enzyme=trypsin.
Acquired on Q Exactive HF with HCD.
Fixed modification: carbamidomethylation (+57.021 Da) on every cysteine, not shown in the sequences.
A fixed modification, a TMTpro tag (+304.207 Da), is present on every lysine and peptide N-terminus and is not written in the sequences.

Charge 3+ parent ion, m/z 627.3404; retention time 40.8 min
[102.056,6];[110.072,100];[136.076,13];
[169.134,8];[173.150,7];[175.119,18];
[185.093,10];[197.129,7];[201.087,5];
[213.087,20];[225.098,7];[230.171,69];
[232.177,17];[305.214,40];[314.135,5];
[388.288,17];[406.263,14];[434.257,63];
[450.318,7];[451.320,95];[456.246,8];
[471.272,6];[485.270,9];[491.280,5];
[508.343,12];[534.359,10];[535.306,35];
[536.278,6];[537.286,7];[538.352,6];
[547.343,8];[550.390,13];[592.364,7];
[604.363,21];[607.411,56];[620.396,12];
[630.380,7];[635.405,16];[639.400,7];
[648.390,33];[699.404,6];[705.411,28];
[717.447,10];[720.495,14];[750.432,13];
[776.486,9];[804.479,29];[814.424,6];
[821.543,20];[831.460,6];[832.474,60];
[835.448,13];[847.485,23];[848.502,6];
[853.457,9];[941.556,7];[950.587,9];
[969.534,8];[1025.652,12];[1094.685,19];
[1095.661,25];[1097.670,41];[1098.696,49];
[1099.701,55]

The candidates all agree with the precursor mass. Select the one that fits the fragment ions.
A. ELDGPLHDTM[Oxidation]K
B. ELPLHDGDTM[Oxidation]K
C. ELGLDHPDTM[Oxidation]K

Candidate C. Matching the b and y ions to the spectrum gives 5 for A, 5 for B and 11 for C.

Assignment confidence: near certain
Marked peaks:
m/z 451.320: y1
m/z 699.404: y3
m/z 814.424: y4
m/z 456.246: y5++
m/z 434.257: b1
m/z 547.343: b2
m/z 604.363: b3
m/z 717.447: b4
m/z 832.474: b5
m/z 969.534: b6
m/z 485.270: b6++
m/z 534.359: y2-CH4SO
m/z 635.405: y3-CH4SO
m/z 750.432: y4-CH4SO
m/z 847.485: y5-CH4SO
m/z 406.263: a1
m/z 804.479: a5
m/z 314.135: int PDT
m/z 102.056: E immonium
m/z 110.072: H immonium
m/z 305.214: cleaved tag